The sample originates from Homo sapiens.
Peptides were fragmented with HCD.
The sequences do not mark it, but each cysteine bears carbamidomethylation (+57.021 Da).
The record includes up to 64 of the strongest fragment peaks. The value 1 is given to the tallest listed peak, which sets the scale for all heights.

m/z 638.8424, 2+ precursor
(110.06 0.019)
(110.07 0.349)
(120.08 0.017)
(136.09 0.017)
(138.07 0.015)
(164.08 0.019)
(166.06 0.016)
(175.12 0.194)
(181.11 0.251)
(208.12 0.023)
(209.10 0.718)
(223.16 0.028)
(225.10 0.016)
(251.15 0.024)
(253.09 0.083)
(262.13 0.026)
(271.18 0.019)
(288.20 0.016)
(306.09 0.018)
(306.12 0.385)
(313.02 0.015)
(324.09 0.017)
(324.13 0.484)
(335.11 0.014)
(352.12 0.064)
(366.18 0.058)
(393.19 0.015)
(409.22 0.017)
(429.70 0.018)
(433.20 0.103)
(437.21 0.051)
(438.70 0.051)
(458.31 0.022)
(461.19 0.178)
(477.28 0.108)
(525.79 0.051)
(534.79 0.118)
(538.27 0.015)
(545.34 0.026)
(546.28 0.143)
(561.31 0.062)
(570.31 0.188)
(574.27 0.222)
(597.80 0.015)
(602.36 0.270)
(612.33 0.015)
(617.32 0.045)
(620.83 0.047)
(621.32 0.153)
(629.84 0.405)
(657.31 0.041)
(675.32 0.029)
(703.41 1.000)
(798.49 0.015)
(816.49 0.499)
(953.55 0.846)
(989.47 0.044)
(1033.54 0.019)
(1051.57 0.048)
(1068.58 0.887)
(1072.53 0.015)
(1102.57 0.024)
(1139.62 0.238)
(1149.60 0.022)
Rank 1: HADHITGSGLLR, 99%
Modified residues: none; Molecular formula: C54H89N19O17; Neutral mass: 1275.670 Da
Explained peaks: 110.07 imm H, 175.12 y1, 181.11 a2, 209.10 b2, 223.16 internal HI-CO, 225.10 internal DH-CO, 251.15 internal HI, 253.09 internal DH, 271.18 y2-NH3, 288.20 y2, 306.12 b3-H2O, 324.13 b3, 366.18 internal DHI, 409.22 internal HITG, 429.70 b9-H2O^2+, 433.20 a4, 437.21 internal ADHI, 438.70 b9^2+, 458.31 y4, 461.19 b4, 477.28 y9^2+, 525.79 y10-H2O^2+, 534.79 y10^2+, 545.34 y5, 546.28 a5, 561.31 y11-H2O^2+, 570.31 y11^2+, 574.27 b5, 602.36 y6, 629.84 prec-H2O^2+, 657.31 b6-H2O, 675.32 b6, 703.41 y7, 798.49 y8-H2O, 816.49 y8, 953.55 y9, 989.47 b10, 1068.58 y10, 1102.57 b11, 1139.62 y11